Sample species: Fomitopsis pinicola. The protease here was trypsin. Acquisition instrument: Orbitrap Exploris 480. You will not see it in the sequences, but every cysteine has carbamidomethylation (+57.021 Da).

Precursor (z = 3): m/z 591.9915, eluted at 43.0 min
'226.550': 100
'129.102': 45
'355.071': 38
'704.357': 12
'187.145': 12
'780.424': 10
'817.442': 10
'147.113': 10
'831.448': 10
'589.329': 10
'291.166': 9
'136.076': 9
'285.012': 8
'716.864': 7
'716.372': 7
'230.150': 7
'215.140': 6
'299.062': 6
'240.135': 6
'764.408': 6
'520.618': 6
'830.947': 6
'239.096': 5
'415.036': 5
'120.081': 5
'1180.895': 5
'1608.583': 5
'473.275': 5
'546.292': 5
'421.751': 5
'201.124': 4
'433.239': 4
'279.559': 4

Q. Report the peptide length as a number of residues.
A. Residue count: 17.

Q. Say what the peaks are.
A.
y1-H2O 129.10
y1 147.11
a2 187.15
b2 215.14
y3 291.17
y5 433.24
y10^2 473.28
y15^3 520.62
y7 589.33
y8 704.36
y14^2 716.37
y15^2 780.42
y9 817.44
y16^2 830.95
y16^2 iso1 831.45

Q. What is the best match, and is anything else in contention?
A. LTKEDIEKLDGVAASGK [99%]